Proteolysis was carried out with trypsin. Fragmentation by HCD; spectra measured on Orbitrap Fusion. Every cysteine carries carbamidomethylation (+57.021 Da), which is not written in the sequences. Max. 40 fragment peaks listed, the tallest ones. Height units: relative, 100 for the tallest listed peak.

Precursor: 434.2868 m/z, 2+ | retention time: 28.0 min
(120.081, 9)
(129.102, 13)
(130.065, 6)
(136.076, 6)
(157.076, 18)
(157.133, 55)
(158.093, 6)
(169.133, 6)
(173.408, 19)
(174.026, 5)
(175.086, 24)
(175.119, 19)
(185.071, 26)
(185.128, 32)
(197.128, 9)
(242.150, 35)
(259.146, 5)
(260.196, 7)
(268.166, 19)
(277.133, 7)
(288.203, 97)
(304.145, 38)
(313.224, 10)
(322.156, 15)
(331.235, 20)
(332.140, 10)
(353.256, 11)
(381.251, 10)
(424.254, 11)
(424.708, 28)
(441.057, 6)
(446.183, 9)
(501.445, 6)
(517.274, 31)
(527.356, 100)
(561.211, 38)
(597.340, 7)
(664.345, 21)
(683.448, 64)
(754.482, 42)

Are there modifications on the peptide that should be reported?
No.

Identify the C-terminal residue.
K = lysine.

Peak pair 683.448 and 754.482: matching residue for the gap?
The two peaks differ by 71.034; this matches alanine (A), residue mass 71.037.

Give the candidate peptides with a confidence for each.
LAGVPVALK
Confidence in the match: secure

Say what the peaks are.
y_5+ (527.36) | y_7+ (683.45) | a_2+ (157.13) | y_8+ (754.48) | b_3+ (242.15) | b_2+ (185.13) | y_3+ (331.24) | int(PVA) (268.17) | y_1-H2O+ (129.10) | y_3-H2O+ (313.22) | int(PVAL) (381.25) | y_2+ (260.20)

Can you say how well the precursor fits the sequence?
Calc. m/z 434.2867, error +0.1 ppm.

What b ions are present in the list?
b2 and b3.